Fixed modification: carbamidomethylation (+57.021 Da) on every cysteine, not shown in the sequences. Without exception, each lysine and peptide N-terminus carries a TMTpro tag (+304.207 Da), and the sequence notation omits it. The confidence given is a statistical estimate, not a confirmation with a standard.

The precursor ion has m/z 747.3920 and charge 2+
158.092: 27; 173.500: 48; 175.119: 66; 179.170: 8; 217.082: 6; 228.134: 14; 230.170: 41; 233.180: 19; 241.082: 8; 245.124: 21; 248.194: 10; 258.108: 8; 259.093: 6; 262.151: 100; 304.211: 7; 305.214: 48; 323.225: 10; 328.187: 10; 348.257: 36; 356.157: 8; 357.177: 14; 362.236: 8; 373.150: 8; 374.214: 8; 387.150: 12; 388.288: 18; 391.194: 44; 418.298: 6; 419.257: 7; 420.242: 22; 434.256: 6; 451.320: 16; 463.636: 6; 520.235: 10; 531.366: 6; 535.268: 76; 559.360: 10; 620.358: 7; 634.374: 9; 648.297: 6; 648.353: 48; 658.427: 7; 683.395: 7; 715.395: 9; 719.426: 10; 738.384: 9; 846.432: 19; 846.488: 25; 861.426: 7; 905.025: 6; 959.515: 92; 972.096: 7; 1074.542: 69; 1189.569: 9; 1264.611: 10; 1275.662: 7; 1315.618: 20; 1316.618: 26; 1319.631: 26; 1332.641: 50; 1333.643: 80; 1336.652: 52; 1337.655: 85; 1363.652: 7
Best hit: DDIVVQEESR (99%)
Mods: only the fixed ones; Formula: C56[13C]7H105N15[15N]2O24; Theoretical neutral mass: 1492.7694 Da; Precursor mass error: +0.0 ppm; Explained intensity: 52%; Backbone bonds with an ion: 8 of 9; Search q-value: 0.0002
Explained peaks:
y1-NH3+ 158.092
y1+ 175.119
int(ES) 217.082
int(VQ) 228.134
int(EE-H2O) 241.082
y2-NH3+ 245.124
int(QE) 258.108
int(EE) 259.093
y2+ 262.151
intact tag 305.214
int(DIV) 328.187
int(VQE) 357.177
int(QEE) 387.150
y3+ 391.194
b1+ 420.242
y4+ 520.235
b2+ 535.268
a3+ 620.358
y5+ 648.297
b3+ 648.353
prec-H2O++ 738.384
y7+ 846.432
b5+ 846.488
y8+ 959.515
y9+ 1074.542

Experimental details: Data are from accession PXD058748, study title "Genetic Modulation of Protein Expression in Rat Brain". The sample was obtained from Rattus norvegicus. Sample conditions: material: whole brain. Proteins were digested with trypsin. MS instrument: Orbitrap Fusion | fragmentation: HCD.